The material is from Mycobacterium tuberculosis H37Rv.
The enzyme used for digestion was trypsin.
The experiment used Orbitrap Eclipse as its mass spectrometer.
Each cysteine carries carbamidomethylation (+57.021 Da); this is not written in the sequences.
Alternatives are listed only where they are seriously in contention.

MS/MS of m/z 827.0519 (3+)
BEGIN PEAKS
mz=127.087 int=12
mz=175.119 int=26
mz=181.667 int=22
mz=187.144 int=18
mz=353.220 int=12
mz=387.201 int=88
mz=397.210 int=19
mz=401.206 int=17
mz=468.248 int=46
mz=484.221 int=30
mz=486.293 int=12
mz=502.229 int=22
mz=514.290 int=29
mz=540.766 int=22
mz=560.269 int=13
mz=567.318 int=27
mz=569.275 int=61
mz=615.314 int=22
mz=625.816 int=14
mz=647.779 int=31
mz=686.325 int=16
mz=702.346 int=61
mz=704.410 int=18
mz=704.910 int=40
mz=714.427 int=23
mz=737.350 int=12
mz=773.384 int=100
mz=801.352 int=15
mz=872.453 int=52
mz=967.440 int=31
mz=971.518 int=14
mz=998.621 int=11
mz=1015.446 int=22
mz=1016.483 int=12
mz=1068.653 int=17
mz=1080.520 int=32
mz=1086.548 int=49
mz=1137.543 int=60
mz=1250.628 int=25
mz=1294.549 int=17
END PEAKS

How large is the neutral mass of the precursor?
(m/z − 1.00728) × 3 = 2478.134 Da.

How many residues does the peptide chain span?
Its length is 23 residues.

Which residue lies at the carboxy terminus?
The residue is arginine (R).

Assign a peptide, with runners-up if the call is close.
1. ALTDICCTSSNAVDVVASIDPDR, 99%

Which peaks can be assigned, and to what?
y1 at 175.119, y3 at 387.201, b4 at 401.206, y4-H2O at 484.221, a5 at 486.293, y4 at 502.229, b5 at 514.290, y5 at 615.314, y6 at 702.346, y7 at 773.384, y8 at 872.453, y9 at 971.518, y10 at 1086.548, b12 at 1294.549
Apparently also in the isolation window: HPM[+15.9949]LAASNELGLVTLA, 2+, precursor 826.94. Ions: b9 at 967.440, b10 at 1080.520, b11 at 1137.543, b12 at 1250.628